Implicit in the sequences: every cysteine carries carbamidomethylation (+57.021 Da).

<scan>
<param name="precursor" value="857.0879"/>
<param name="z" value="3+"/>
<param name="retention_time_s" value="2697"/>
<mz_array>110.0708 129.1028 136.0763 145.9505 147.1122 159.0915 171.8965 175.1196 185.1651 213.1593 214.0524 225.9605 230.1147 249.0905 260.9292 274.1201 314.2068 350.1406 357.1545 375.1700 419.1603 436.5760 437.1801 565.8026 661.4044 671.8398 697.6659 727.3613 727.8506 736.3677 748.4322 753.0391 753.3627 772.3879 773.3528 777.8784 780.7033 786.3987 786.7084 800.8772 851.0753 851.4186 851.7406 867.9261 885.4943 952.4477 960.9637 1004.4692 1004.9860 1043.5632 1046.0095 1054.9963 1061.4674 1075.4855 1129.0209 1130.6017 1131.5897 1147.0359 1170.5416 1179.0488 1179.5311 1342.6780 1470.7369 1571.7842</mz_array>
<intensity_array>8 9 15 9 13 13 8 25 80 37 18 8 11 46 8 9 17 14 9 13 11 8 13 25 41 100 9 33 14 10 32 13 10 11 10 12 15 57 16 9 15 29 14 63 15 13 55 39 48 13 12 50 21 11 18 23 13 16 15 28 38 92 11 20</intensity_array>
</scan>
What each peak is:
110.07,imm(H)
136.08,imm(Y)
159.09,imm(W)
175.12,y1
185.17,a2
213.16,b2
230.11,TQ internal
249.09,TM[+15.9949] internal
274.12,SW internal
314.21,b3
350.14,TM[+15.9949]T internal
437.18,SWY internal
565.80,y10²⁺
661.40,y5
671.84,y12²⁺
727.36,y13-NH3²⁺
748.43,y6
777.88,y14-NH3²⁺
786.40,y14²⁺
851.08,precursor-H2O³⁺
851.42,precursor-NH3³⁺
867.93,y15²⁺
885.49,y7
952.45,y16-NH3²⁺
960.96,y16²⁺
1004.47,y17²⁺
1043.56,y9
1046.01,y18-H2O²⁺
1055.00,y18²⁺
1130.60,y10
1170.54,y20-NH3²⁺
1179.05,y20²⁺
1342.68,y12
1470.74,y13
1571.78,y14
Best hit: VITM[+15.9949]TSWYTQPDSGTHSPYLIR (0.99)
Modified residues: oxidation on M4
Molecular formula: C115H173N29O36S
Explained intensity: 73%
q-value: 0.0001
Order not shown by the fragments: V1-I2, P11-D12, G14-T15, P18-I21

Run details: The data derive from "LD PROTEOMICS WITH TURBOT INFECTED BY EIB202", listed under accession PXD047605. The sample derives from Scophthalmus maximus. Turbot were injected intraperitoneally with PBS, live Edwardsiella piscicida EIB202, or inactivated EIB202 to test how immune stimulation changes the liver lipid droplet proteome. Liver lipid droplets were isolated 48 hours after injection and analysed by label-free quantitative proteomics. Sample details: material: liver lipid droplets; time: 48 hours post-injection; treatment: PBS injection (control). Peptides were generated by digestion with trypsin. Spectra were acquired by HCD fragmentation; the instrument was Q Exactive HF.